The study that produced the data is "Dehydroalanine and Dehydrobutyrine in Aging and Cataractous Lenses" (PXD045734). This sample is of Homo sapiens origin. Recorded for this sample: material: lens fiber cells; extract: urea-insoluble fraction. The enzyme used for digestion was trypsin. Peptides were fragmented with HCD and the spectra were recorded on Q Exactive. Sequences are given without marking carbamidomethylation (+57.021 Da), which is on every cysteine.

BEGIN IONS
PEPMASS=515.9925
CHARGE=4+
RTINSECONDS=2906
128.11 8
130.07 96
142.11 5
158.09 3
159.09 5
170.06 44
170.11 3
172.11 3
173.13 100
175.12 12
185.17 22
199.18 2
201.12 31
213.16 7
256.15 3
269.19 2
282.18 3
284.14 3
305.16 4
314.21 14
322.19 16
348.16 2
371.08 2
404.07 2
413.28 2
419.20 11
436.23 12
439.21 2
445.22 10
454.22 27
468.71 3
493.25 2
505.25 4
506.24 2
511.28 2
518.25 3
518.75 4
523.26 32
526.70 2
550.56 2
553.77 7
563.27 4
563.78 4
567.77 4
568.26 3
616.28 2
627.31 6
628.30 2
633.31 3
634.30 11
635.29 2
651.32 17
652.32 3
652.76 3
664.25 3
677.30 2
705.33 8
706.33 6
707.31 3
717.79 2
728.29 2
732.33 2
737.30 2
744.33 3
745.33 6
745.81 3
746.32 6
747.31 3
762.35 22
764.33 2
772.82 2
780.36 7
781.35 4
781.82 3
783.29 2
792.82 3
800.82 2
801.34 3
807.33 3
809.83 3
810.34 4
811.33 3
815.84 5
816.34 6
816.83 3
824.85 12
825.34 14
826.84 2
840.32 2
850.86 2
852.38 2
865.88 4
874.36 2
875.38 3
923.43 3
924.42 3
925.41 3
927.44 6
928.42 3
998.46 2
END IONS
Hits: no reliable match